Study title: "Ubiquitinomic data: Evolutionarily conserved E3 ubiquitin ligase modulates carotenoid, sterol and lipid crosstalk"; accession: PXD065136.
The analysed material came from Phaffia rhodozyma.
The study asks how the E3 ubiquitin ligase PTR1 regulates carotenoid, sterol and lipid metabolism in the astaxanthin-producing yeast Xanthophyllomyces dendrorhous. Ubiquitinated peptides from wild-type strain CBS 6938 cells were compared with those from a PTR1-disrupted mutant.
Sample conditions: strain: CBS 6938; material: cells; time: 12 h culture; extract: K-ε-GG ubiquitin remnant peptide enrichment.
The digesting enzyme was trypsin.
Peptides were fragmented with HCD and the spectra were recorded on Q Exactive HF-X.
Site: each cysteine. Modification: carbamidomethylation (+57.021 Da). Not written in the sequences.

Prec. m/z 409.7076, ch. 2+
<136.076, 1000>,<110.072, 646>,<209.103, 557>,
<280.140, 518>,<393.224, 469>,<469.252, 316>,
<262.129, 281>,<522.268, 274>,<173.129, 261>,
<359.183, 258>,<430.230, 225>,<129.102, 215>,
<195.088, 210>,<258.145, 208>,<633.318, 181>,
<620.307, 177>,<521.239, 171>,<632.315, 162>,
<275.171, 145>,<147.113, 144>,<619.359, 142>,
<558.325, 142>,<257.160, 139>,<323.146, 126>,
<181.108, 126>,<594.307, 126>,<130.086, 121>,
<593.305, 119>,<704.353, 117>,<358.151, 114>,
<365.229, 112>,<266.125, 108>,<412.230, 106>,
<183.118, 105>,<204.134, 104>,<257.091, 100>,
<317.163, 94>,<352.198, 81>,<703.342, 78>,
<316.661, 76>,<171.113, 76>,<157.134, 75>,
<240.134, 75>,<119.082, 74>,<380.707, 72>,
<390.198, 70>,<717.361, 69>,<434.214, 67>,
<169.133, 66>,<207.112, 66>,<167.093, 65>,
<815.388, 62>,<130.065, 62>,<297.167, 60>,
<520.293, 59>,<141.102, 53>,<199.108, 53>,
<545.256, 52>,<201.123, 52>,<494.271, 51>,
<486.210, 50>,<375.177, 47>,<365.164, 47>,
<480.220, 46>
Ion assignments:
147.113  y1+ +K
390.198  y3+ +NE
521.239  y4+ +M
620.307  y5+ +V
717.361  y6+ +P
359.183  y6++
199.108  b2+ +TP
129.102  y1-H2O+
130.086  y1-NH3+
258.145  y2-H2O+
171.113  a2+
Hits:
- TPVMNEK, 90%
Molecular formula: C34H59N9O12S
Monoisotopic mass: 817.4004 Da
Mass error: +0.3 ppm
From protein: U3 small nucleolar ribonucleoprotein protein MPP10 (A0A0F7SFV7)
Protein's organism: Phaffia rhodozyma
Neutral mass: 817.401 Da
Probable second peptide in the scan: HAAIEAYGHQK (3+, m/z 408.88): b2+ 209.103, y2+ 275.171, b3+ 280.140, b4+ 393.224, y3+ 412.230, y4+ 469.252, b5+ 522.268, b6+ 593.305, y5+ 632.315